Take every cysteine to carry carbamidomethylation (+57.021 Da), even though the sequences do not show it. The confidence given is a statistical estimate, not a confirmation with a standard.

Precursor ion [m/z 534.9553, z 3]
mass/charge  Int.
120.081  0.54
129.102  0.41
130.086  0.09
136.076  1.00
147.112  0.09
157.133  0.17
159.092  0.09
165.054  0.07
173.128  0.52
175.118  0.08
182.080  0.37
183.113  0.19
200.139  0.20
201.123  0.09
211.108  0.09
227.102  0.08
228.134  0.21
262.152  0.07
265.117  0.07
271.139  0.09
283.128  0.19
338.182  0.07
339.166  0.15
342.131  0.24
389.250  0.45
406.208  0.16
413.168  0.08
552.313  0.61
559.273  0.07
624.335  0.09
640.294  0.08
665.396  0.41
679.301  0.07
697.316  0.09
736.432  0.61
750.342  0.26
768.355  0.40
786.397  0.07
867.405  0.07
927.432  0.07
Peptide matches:
1. QVQPEDAVALYK(+114.04)K - very strong, 99%
Modified residues: a diglycine remnant of ubiquitin on K12
Theoretical neutral mass: 1601.8413 Da
Mass error: +1.7 ppm
Cleavages seen: 9 of 12
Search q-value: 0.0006
Organism: Mus musculus
Precursor neutral mass: 1601.844 Da
Assigned peaks: Imm-Y at 136.076, y5 at 736.432, y3 at 552.313, y2 at 389.250, y1-H2O at 129.102, y4 at 665.396, b7 at 768.355, b7-H2O at 750.342, PED internal at 342.131, b2 at 228.134, a2 at 200.139, YK(+114.04) internal at 406.208, b3-NH3 at 339.166, y1 at 147.112, b6 at 697.316, y10^2+ at 624.335, y1-NH3 at 130.086, b2-NH3 at 211.108, PE internal at 227.102, PEDA internal at 413.168, b3-H2O at 338.182, b6-H2O at 679.301

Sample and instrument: The sample under study is from Mus musculus. Cleavage enzyme: trypsin. Spectra were acquired by HCD fragmentation; the instrument was Q Exactive.